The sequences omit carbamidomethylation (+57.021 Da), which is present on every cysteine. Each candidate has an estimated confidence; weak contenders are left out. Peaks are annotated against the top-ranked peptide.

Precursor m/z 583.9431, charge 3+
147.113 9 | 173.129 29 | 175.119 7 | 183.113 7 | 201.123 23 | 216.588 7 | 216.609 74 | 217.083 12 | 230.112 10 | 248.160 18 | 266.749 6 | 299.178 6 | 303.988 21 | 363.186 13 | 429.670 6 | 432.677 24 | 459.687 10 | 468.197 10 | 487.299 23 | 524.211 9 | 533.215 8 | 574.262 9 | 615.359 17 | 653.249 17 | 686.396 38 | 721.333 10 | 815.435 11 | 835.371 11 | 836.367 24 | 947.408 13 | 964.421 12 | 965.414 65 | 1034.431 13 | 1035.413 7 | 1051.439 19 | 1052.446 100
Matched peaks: 175.119 y1, 487.299 y4, 615.359 y5, 686.396 y6, 815.435 y7, 524.211 b5, 653.249 b6, 432.677 b8++, 468.197 b9++, 459.687 b9-NH3++
First choice: PSSHDEPNAEAQAQLR
Est. probability: 99%
Share of listed intensity explained: 24% | Bond coverage: 8 of 15 | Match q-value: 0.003 | Residues the ladder does not order: P1-D5, P7-N8, A13-L15

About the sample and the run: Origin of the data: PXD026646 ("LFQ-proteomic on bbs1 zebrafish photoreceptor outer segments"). The biological source of the sample is Danio rerio. Sample details: material: photoreceptor outer segments (retina); genotype: bbs1 knockout; time: adult, 5 months; extract: sucrose gradient enriched outer segments. Proteins were proteolysed with trypsin. Run on Q Exactive HF, fragmented with HCD.